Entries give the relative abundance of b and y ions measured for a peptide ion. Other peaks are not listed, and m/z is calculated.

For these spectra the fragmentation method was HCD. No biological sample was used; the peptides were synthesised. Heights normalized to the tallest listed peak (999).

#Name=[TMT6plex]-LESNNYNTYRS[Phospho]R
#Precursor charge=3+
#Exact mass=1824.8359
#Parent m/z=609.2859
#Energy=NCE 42
673.372, 999 b4
472.297, 969 b2
787.415, 929 b5
343.254, 649 b1
559.329, 559 b3
175.119, 310 y1
950.478, 60 b6
1064.521, 30 b7
END

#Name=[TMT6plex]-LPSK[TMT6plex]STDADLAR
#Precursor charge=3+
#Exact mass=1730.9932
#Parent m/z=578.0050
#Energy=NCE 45
175.119, 999 y1
359.240, 909 y3
545.304, 490 y5
343.254, 480 b1
687.387, 260 b9++
695.380, 220 y11++
594.355, 190 b7++
246.156, 80 y2
848.411, 80 y8
442.802, 70 b4++
474.267, 70 y4
660.331, 40 y6
646.854, 30 y10++
761.379, 30 y7
440.307, 20 b2
486.318, 20 b5++
527.339, 20 b3
536.842, 10 b6++
603.338, 10 y9++
629.874, 10 b8++
END

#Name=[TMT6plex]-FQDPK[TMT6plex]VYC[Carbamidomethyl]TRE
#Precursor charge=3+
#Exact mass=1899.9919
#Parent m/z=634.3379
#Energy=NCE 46
620.324, 999 b3
377.239, 460 b1
505.297, 340 b2
537.821, 330 b5++
641.345, 200 y8++
728.303, 110 y5
405.209, 90 y3
827.372, 80 y6
304.162, 70 y2
587.355, 70 b6++
565.240, 60 y4
148.060, 30 y1
592.818, 20 y7++
877.477, 20 b10++
1281.682, 20 y8
668.887, 10 b7++
END

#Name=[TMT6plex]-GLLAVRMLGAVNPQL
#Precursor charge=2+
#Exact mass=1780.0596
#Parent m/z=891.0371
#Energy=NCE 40
712.934, 999 b12++
584.397, 869 b4
357.213, 649 y3
400.276, 649 b2
513.360, 569 b3
606.378, 500 b10++
287.192, 440 b1
683.465, 410 b5
1424.861, 410 b12
655.913, 370 b11++
1211.750, 290 b10
570.860, 250 b9++
260.160, 240 y2
761.460, 210 b13++
132.102, 170 y1
1268.714, 170 y12
1140.712, 120 b9
485.807, 110 b7++
839.566, 110 b6
END

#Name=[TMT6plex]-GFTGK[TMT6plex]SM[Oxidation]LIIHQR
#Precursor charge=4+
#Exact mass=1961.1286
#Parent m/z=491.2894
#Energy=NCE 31
553.320, 999 y4
475.297, 929 b5++
592.329, 729 b4
648.873, 679 b8++
440.236, 569 y3
518.813, 360 b6++
666.405, 290 y5
705.415, 250 b9++
175.119, 220 y1
220.622, 150 y3++
779.489, 150 y6
303.178, 140 y2
277.164, 120 y4++
434.260, 70 b2
333.706, 60 y5++
761.957, 50 b10++
476.617, 40 y10+++
535.308, 40 b3
390.248, 20 y6++
553.993, 20 b11+++
END

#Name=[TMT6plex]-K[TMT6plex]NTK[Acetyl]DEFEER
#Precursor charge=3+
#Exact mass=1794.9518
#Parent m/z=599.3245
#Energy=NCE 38
544.329, 999 b5++
304.162, 789 y2
608.851, 709 b6++
175.119, 619 y1
746.906, 549 b8++
709.315, 340 y5
682.385, 320 b7++
811.427, 240 b9++
580.273, 180 y4
486.816, 160 b4++
294.218, 120 b1++
351.239, 120 b2++
824.342, 120 y6
401.763, 100 b3++
1209.538, 70 y9
994.448, 60 y7
587.428, 40 b1
1095.495, 40 y8
433.204, 20 y3
1216.694, 10 b6
END

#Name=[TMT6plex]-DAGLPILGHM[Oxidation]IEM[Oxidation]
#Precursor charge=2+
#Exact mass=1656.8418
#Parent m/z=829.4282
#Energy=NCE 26
746.905, 999 b12++
625.842, 960 b10++
682.384, 730 b11++
586.340, 461 b4
552.324, 269 b9++
796.477, 269 b6
909.561, 230 b7
749.296, 192 y6
345.197, 115 b1
862.380, 115 y7
966.582, 115 b8
1072.517, 115 y9
1103.641, 115 b9
555.215, 77 y4
692.274, 77 y5
295.096, 38 y2
473.256, 38 b3
END